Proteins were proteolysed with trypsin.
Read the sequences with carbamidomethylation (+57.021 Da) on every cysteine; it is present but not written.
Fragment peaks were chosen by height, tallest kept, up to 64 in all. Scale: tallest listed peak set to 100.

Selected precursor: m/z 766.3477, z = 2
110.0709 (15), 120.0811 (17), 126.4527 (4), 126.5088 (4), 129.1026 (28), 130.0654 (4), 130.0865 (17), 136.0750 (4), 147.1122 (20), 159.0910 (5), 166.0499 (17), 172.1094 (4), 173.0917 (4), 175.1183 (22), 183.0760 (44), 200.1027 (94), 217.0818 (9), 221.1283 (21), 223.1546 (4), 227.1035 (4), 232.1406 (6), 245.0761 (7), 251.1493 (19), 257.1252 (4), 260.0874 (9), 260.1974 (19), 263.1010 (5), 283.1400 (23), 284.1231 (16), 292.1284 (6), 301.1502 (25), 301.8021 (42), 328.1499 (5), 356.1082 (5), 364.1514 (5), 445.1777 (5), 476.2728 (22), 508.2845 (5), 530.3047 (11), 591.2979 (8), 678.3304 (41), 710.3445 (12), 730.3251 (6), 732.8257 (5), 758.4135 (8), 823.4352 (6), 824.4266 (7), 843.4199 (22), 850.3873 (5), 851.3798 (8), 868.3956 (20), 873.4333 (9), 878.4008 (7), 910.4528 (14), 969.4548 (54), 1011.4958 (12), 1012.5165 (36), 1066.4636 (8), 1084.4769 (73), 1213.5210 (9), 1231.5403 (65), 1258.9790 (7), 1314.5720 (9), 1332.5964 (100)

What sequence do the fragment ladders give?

The precursor sits at m/z 766.3477 with charge 2+, so the neutral mass is 1530.681 Da.

Take water plus a proton (19.018) as the start and read the y series from the C-terminus:
y1 147.1122: +128.0944 = K
y2 260.1974: +113.0852 = L/I
y4 476.2728: +216.0754 = possibly D + T, or E + S (order not shown)
y5 591.2979: +115.0251 = D
y6 678.3304: +87.0325 = S
y7 868.3956: +190.0652 = W(+3.99)
y8 969.4548: +101.0592 = T
y9 1084.4769: +115.0221 = D
y10 1231.5403: +147.0634 = F
y11 1332.5964: +101.0561 = T
End of the y ladder to MH+: 199.09 = possibly A + Q (order not shown)

b ions in order from the N-terminus, measured from a proton (1.007):
b2 200.1027: +199.0954 = possibly A + Q (order not shown)
b3 301.1502: +101.0475 = T

So far the sequence reads <gap 199.0954>TFDTW[Trp->Kynurenin]SD<gap 216.0754>LK, with masses in place of the unread parts. L stands for leucine or isoleucine, which have the same mass.

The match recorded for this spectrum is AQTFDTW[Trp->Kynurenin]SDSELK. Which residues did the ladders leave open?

AQ weighs 199.096, for the gap of 199.0954.
SE weighs 216.075, for the gap of 216.0754.
Whole peptide: calculated 1530.684 Da, measured 1530.681.

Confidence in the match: very likely, 90%
Fragment ions:
120.0811,imm(F)
129.1026,y1-H2O
130.0865,y1-NH3
147.1122,y1
159.0910,imm(W)
172.1094,a2
183.0760,b2-NH3
200.1027,b2
217.0818,internal DT
260.1974,y2
263.1010,internal FD
283.1400,b3-H2O
284.1231,b3-NH3
292.1284,internal TW[Trp->Kynurenin]
301.1502,b3
364.1514,internal TFD
476.2728,y4
591.2979,y5
678.3304,y6
850.3873,y7-H2O
851.3798,y7-NH3
868.3956,y7
969.4548,y8
1066.4636,y9-H2O
1084.4769,y9
1213.5210,y10-H2O
1231.5403,y10
1314.5720,y11-H2O
1332.5964,y11